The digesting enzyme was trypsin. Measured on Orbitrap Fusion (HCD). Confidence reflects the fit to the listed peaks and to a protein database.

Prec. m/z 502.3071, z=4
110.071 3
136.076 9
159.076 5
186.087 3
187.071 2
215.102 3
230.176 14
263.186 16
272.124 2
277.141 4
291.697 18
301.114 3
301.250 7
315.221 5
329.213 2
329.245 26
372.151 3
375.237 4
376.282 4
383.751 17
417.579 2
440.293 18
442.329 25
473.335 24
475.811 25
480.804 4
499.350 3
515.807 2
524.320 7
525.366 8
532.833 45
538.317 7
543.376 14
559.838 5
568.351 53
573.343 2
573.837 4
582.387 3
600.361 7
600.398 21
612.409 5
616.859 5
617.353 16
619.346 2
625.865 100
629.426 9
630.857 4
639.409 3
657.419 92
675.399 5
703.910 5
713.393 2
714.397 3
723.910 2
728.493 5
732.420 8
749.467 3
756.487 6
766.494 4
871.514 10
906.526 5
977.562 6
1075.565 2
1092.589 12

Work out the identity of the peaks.
625.865 (y9++), 657.419 (b5), 568.351 (y8++), 532.833 (y7++), 329.245 (b1), 475.811 (y6++), 442.329 (b2), 473.335 (y2), 600.398 (b4), 440.293 (y5++), 383.751 (y4++), 617.353 (y9-NH3++), 543.376 (b3), 871.514 (b7), 629.426 (y3), 732.420 (y12++), 525.366 (b3-H2O), 301.250 (a1), 524.320 (y7-NH3++), 756.487 (b6), 675.399 (y10++), 159.076 (int TG), 703.910 (y11++), 559.838 (y8-NH3++), 315.221 (y3++), 612.409 (y3-NH3), 616.859 (y9-H2O++), 728.493 (a6), 766.494 (y4), 375.237 (y4-NH3++), 376.282 (y1), 372.151 (int DANA), 301.114 (int DAN), 215.102 (int VD), 110.071 (H immonium), 186.087 (int AN), 639.409 (b5-H2O), 749.467 (y4-NH3), 582.387 (b4-H2O), 272.124 (int GVD), 723.910 (y12-NH3++), 187.071 (int DA), 417.579 (y9+++)

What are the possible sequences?
[TMT6plex]-VLTGGVDANALHRPK[TMT6plex]
Est. probability: 0.99

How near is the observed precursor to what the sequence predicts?
m/z (calc) = 502.3032; error = +7.7 ppm.